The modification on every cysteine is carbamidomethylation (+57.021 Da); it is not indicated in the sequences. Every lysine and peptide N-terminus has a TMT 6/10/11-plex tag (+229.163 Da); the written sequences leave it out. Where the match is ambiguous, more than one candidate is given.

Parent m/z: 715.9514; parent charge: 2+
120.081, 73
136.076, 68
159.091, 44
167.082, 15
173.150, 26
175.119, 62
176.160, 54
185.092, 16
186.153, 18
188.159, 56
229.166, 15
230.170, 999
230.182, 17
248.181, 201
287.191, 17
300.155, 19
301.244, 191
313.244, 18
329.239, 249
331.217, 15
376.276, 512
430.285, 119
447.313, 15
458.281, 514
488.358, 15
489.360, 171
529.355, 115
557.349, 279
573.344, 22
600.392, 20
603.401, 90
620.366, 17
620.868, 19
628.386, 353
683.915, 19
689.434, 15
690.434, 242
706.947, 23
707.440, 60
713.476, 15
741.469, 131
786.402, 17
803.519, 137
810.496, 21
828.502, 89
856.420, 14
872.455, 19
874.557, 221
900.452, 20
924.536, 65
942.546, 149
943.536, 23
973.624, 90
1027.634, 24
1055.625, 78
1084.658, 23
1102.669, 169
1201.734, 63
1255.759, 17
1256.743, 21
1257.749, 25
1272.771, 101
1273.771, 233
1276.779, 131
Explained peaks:
376.28 y1 +K
489.36 y2 +I
603.40 y3 +N
690.43 y4 +S
803.52 y5 +L
874.56 y6 +A
973.62 y7 +V
1102.67 y8 +E
329.24 b1 +V
458.28 b2 +E
557.35 b3 +V
628.39 b4 +A
741.47 b5 +L
828.50 b6 +S
942.55 b7 +N
1055.63 b8 +I
1084.66 y8-H2O
810.50 b6-H2O
924.54 b7-H2O
301.24 a1
430.29 a2
529.36 a3
600.39 a4
713.48 a5
1027.63 a8
706.95 precursor-H2O^2+
707.44 precursor-NH3^2+
300.16 internal EVA
230.17 cleaved tag
Top candidate: VEVALSNIK
Confidence in the match: very high, 99%
Close rivals: n/a
Share of listed intensity explained: 77% | Bond coverage: 8 of 8 | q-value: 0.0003 | Taxon: Homo sapiens | Precursor neutral mass: 1429.888 Da | Residues whose order the peaks leave open: none

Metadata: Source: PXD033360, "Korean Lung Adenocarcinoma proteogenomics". The sample material stems from Homo sapiens. Experimental condition: material: lung tissue; clinical group: never-smoker lung adenocarcinoma without EGFR or ALK alteration; extract: tryptic peptides, high-pH reversed-phase fraction, global proteome; fraction: 15. Proteolysis was carried out with trypsin. The measurements used Q Exactive as the mass spectrometer and HCD for fragmentation.